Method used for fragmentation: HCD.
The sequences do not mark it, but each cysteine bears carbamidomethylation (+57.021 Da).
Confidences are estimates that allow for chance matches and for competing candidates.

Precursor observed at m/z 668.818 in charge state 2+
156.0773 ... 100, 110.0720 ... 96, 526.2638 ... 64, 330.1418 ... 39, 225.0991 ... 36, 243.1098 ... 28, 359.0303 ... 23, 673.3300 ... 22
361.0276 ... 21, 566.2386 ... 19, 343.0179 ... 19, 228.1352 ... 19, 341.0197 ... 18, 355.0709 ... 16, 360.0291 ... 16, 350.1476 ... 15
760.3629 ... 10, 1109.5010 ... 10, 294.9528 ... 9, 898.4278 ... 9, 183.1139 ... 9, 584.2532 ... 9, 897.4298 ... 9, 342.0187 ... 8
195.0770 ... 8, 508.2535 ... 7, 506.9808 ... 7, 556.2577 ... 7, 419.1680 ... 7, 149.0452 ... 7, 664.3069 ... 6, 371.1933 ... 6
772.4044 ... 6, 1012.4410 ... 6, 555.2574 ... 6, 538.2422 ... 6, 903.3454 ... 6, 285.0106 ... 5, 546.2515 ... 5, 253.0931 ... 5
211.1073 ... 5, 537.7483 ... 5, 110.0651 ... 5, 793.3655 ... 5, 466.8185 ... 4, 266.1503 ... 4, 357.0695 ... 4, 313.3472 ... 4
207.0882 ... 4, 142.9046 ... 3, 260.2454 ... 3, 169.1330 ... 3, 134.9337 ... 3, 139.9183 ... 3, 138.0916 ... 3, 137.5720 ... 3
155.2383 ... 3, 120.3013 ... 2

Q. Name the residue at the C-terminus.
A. H = histidine.

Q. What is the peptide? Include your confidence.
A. INPDHSFPVSSH
Certainty: 0.99

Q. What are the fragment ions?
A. immonium H 110.0720; y1 156.0773; b2-NH3 211.1073; y2-H2O 225.0991; b2 228.1352; y2 243.1098; int(DH) 253.0931; y3 330.1418; int(PDH) 350.1476; int(PVSS) 371.1933; y5-H2O 508.2535; y5 526.2638; y10-H2O^2 546.2515; y10^2 555.2574; b6 664.3069; y6 673.3300; y7 760.3629; b7-H2O 793.3655; y8 897.4298; y8 13C 898.4278; y9 1012.4410; y10 1109.5010

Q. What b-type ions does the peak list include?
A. b2 and b6.

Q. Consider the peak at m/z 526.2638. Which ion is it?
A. The ion y5 accounts for m/z 526.2638: the last 5 residues (PVSSH), charge 1+.

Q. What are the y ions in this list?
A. y1, y2, y3, y5, y6, y7, y8, y9 and y10.

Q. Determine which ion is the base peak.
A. m/z 156.0773: y1, the last residue (H), charge 1+.